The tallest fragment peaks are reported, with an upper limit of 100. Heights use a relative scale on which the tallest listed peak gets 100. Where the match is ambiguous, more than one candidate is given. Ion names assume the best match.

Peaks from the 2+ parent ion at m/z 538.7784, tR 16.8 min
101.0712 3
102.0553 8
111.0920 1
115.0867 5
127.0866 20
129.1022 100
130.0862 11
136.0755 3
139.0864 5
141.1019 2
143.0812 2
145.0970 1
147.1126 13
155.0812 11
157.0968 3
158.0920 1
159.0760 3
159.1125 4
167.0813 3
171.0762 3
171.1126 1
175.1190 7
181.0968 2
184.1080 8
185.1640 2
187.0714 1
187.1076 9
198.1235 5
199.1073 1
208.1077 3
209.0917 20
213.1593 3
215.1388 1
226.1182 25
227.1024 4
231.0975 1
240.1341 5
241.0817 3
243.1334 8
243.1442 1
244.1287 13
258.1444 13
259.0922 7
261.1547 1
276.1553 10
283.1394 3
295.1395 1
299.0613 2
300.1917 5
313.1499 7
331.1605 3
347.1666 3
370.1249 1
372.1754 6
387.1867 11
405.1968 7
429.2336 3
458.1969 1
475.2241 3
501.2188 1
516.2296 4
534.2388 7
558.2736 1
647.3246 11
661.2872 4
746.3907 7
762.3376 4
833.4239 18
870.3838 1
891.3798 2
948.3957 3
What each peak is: 102.0553 (imm. E); 129.1022 (y_1-H2O); 130.0862 (y_1-NH3); 147.1126 (y_1); 226.1182 (b_2-H2O); 227.1024 (b_2-NH3); 244.1287 (b_2); 258.1444 (y_2-H2O); 276.1553 (y_2); 300.1917 (internal SVL); 313.1499 (b_3-H2O); 331.1605 (b_3); 372.1754 (internal LEE); 387.1867 (y_3-H2O); 405.1968 (y_3); 429.2336 (internal SVLE); 501.2188 (internal LEEE); 516.2296 (y_4-H2O); 534.2388 (y_4); 647.3246 (y_5); 746.3907 (y_6); 833.4239 (y_7)
Ranked matches: {"DKSVLEEEK": "99%"}
Modified residues: none
Calculated monoisotopic mass: 1075.5397 Da
Backbone bonds with an ion: 7 of 8
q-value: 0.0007
Measured neutral mass: 1075.542 Da

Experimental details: Organism of origin: Homo sapiens. Peptides were generated by digestion with trypsin. Spectra were acquired on Q Exactive.